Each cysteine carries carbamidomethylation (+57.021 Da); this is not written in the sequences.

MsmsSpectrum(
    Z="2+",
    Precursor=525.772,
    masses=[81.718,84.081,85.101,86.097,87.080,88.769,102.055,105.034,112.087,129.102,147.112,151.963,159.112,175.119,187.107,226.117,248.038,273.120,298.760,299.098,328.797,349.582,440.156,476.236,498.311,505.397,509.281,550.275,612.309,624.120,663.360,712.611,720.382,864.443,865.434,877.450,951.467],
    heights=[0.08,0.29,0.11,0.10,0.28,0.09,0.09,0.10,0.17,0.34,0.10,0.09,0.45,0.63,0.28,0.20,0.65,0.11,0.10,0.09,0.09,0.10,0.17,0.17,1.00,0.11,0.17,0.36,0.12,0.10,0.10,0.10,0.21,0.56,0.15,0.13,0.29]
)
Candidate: VSGSGICSKR
Certainty: confident
Formula: C41H75N15O15S
Theoretical neutral mass: 1049.5288 Da
Cleavages seen: 6 of 9
Observed mass: 1049.529 Da
Fragment ions: 175.119 -> y1 +R, 550.275 -> y4 +CSK, 663.360 -> y5 +I, 720.382 -> y6 +G, 864.443 -> y8 +GS, 951.467 -> y9 +S, 476.236 -> y9^2, 187.107 -> b2 +VS, 226.117 -> b3-18, 159.112 -> a2, 84.081 -> Imm-K-17, 86.097 -> Imm-L/I, 112.087 -> Imm-R-17, 865.434 -> y8 M+1

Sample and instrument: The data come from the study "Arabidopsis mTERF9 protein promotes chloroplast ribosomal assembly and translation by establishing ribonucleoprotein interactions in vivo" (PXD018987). The sample was obtained from Arabidopsis thaliana. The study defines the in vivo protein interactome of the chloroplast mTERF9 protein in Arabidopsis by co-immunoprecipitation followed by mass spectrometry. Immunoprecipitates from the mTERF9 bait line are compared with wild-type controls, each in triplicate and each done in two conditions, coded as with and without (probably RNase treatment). Data acquired on Q Exactive.